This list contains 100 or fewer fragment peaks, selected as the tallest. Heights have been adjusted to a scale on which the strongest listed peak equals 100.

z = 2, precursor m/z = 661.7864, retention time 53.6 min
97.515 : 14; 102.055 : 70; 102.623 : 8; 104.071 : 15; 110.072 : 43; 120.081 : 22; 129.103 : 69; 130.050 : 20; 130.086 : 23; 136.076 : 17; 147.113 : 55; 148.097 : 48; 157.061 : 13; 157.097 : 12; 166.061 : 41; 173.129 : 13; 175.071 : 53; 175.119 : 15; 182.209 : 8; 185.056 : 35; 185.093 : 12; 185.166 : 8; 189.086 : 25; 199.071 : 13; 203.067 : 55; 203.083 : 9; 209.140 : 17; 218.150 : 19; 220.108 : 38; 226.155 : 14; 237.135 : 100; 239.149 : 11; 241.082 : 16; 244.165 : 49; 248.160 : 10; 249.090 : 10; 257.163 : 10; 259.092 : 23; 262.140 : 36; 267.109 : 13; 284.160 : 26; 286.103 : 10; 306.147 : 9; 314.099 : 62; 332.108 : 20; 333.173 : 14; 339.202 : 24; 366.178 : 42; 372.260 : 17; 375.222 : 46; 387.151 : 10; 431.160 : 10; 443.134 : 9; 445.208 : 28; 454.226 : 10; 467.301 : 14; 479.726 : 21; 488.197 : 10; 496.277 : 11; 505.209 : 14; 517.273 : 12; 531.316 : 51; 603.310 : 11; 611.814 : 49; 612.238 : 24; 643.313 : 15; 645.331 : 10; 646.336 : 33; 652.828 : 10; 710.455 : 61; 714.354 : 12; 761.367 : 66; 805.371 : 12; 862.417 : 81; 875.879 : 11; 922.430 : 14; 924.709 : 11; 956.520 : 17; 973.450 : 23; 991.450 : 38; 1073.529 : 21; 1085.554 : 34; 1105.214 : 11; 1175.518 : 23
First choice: DSEETN[Deamidated]DGVLDK (prob. 0.99)
Elemental formula: C52H83N13O27
Monoisotopic mass: 1321.5521 Da
Error: +4.6 ppm
Cleavages seen: 9 of 11
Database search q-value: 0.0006
Fragment assignments: Imm-E at 102.055, y1-H2O at 129.103, y1-NH3 at 130.086, y1 at 147.113, a2 at 175.071, b2-H2O at 185.056, b2 at 203.067, y2 at 262.140, b3-H2O at 314.099, b3 at 332.108, y3 at 375.222, int(N[Deamidated]DGV) at 387.151, b4-H2O at 443.134, y5 at 531.316, y6 at 646.336, y7 at 761.367, y8 at 862.417, y9-H2O at 973.450, y9 at 991.450

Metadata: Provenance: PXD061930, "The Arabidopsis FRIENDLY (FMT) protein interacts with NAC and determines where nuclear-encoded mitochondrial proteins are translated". The sample was obtained from Arabidopsis thaliana. The study asks which proteins are near the Arabidopsis FRIENDLY (FMT) protein during translation, using TurboID proximity labelling. Seedlings expressing Turbo-FMT or the Turbo-YFP control were labelled with biotin, with or without prior cycloheximide to block translation. Biotinylated proteins were purified and identified by LC-MS/MS. Seedlings grown 8 days in liquid medium, labelled 6 h with 100 µM biotin (optionally 1 h cycloheximide pre-treatment); streptavidin purification of biotinylated proteins, on-bead trypsin digestion; EASY-nLC 1000 with Q Exactive Plus. Conditions of this sample: material: seedlings; time: 8 days growth, 6 h biotin labelling; medium: liquid medium; extract: streptavidin-purified biotinylated proteins, on-bead trypsin digest. The protease used was trypsin. The instrument used was Q Exactive Plus.